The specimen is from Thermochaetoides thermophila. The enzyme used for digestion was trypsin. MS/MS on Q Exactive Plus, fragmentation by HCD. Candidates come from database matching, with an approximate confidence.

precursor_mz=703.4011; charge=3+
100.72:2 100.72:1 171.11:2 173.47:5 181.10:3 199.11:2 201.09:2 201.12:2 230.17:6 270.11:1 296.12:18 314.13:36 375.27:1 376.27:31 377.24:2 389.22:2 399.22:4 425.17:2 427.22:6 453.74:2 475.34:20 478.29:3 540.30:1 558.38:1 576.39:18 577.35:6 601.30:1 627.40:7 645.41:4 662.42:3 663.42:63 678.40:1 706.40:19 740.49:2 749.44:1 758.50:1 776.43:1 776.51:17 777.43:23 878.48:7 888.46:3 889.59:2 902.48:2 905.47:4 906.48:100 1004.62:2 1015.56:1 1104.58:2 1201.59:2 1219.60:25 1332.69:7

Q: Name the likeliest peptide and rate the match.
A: [+229.1629]-FTVEAEPTDLISTVK[+229.1629]
Estimated probability: 0.99

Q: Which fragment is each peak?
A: 906.48: b6, 663.42: y4, 314.13: internal PTD, 376.27: y1, 1219.60: b9, 777.43: b5, 475.34: y2, 706.40: b4, 296.12: internal PTD-H2O, 576.39: y3, 776.51: y5, 1332.69: b10, 878.48: a6, 427.22: internal PTDL, 577.35: b3, 230.17: whole tag, 645.41: y4-H2O, 181.10: internal PT-H2O, 888.46: b6-H2O, 478.29: b2, 889.59: y6, 199.11: internal PT, 1004.62: y7, 201.12: internal TV, 201.09: internal EA, 171.11: internal PT-CO, 1201.59: b9-H2O, 1104.58: b8, 377.24: b1, 678.40: a4, 558.38: y3-H2O, 540.30: internal PTDLI, 749.44: a5, 758.50: y5-H2O

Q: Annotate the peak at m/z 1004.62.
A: Assignment for m/z 1004.62: y7, i.e. the last 7 residues (DLISTVK), charge 1+.